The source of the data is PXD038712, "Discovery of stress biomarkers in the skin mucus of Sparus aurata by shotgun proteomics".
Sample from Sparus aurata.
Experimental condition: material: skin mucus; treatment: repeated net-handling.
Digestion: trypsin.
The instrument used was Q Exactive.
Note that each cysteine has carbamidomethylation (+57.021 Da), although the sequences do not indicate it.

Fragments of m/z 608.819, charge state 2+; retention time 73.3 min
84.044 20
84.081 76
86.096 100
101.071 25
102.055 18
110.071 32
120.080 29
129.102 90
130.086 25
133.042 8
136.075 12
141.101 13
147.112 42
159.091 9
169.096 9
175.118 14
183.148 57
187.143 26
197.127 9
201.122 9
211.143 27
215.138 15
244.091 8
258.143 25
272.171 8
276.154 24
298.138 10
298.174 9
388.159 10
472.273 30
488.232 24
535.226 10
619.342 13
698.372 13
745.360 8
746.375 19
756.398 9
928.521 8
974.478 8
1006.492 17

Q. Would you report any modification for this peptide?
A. No, none.

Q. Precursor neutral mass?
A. It comes to 1215.623 Da, via (m/z − 1.00728) × 2.

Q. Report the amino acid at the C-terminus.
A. K = lysine.

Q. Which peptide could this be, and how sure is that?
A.
- PLSYHFPVEK [0.99]

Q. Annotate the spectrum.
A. imm. E-H2O = 84.044, imm. K-NH3 = 84.081, imm. L/I = 86.096, imm. E = 102.055, imm. H = 110.071, imm. F = 120.080, y(1)-H2O = 129.102, y(1)-NH3 = 130.086, imm. Y = 136.075, y(1) = 147.112, a(2) = 183.148, internal PV = 197.127, internal LS = 201.122, b(2) = 211.143, y(2)-H2O = 258.143, y(2) = 276.154, b(3) = 298.174, internal SYH = 388.159, y(4) = 472.273, internal SYHF = 535.226, y(5) = 619.342, b(6) = 745.360, y(6) = 756.398, y(8) = 1006.492